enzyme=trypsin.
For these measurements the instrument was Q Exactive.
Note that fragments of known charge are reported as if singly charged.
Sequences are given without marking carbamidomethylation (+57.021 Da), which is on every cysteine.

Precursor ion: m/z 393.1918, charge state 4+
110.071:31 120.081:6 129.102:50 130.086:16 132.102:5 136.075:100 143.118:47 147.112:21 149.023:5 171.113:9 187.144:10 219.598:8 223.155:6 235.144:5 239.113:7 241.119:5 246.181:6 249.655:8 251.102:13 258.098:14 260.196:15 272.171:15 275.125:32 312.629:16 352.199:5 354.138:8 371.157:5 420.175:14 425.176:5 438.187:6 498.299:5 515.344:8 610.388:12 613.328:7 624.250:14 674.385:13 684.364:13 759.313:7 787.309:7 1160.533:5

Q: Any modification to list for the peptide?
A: Negative.

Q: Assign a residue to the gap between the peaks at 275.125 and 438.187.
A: The interval measures 163.062 and matches tyrosine (Y), residue mass 163.063.

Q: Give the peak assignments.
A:
y1+ +K: 147.11
y2+ +L: 260.20
y4+ +TH: 498.30
y4++: 249.66
y5+ +D: 613.33
y6+ +A: 684.36
b2+ +HH: 275.13
b3+ +Y: 438.19
b3++: 219.60
b5+ +AD: 624.25
b5++: 312.63
b6+ +Y: 787.31
y1-H2O+: 129.10
y1-NH3+: 130.09
b3-H2O+: 420.18
a6+: 759.31
internal-VA-CO: 143.12
internal-VA: 171.11
internal-TH: 239.11
internal-THL: 352.20
internal-DTH: 354.14
internal-ADTH: 425.18
immonium H: 110.07
immonium Y: 136.08

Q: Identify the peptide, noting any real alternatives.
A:
1) HHYADYVADTHLK [confident]

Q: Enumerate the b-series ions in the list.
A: b2, b3, b5 and b6.

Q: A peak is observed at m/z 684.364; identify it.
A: The peak at m/z 684.364 belongs to y6+, i.e. the last 6 residues (ADTHLK), charge 1+.

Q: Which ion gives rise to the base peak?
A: Peak at m/z 136.075, assigned immonium Y: the immonium ion of tyrosine.

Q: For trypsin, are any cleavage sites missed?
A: No site was missed.